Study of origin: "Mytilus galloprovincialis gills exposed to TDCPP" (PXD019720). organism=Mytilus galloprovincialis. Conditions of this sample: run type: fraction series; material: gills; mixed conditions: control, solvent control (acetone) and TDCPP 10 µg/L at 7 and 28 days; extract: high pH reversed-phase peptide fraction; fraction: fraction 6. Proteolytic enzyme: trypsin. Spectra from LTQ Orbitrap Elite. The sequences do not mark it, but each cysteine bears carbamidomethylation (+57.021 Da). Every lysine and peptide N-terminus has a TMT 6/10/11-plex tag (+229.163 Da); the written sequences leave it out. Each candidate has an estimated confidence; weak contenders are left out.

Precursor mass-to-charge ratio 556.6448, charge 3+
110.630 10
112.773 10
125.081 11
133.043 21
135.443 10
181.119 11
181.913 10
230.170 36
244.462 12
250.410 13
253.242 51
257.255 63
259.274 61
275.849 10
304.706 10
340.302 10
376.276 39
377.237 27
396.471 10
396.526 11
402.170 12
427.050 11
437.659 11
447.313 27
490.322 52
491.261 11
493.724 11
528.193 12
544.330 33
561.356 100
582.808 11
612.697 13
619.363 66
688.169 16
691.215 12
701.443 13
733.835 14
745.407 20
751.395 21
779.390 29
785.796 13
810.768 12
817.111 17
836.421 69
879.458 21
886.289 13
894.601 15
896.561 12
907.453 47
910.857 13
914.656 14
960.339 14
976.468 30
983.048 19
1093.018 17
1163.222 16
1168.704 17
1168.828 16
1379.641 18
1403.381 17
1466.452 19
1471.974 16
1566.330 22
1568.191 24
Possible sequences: {"FLECGASLNAK": 0.99}
Mods: only the fixed ones | Formula: C68[13C]8H124N16[15N]2O21S | Theoretical neutral mass: 1666.9118 Da | Mass error: +0.4 ppm | Intensity explained: 43% | Protein match: CUB domain-containing protein (MGAL_10B092198, A0A8B6EFL6) | Position in protein: 537-547 | Organism: Mytilus galloprovincialis | Precursor neutral mass: 1666.913 Da
Peak labels: y(1) 376.28, y(2) 447.31, y(3) 561.36, b(1) 377.24, b(2) 490.32, b(3) 619.36, b(4) 779.39, b(5) 836.42, b(6) 907.45, y(3)-17 544.33, b(7)-18 976.47, a(4) 751.40, a(6) 879.46, imm C(cam) 133.04, cleaved tag 230.17